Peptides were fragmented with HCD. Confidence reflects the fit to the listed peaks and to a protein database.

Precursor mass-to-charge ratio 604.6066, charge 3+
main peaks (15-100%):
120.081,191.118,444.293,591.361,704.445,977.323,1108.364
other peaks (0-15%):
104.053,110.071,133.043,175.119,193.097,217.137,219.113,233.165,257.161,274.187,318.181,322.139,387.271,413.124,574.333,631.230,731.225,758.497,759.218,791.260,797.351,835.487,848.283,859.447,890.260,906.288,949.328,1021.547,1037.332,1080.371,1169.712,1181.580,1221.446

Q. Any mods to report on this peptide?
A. Yes. Mods: carbamidomethylation on C3 and carbamidomethylation on C6.

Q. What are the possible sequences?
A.
#1 AFC[Carbamidomethyl]DHC[Carbamidomethyl]GEMLFGLVR | 0.99

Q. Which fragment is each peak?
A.
ion	m/z
y1	175.12
y2	274.19
y3	387.27
y4	444.29
y5	591.36
y6	704.45
y7	835.49
y9	1021.55
y10	1181.58
y13^2	797.35
b2	219.11
b5	631.23
b6	791.26
b7	848.28
b8	977.32
b9	1108.36
b10	1221.45
y2-NH3	257.16
y5-NH3	574.33
a2	191.12
a8	949.33
a9	1080.37
internal LFG	318.18
internal C[Carbamidomethyl]DH	413.12
M immonium	104.05
H immonium	110.07
F immonium	120.08
C(cam) immonium	133.04

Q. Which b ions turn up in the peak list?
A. b2, b5, b6, b7, b8, b9 and b10.

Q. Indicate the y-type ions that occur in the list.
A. y1, y2, y3, y4, y5, y6, y7, y9, y10 and y13.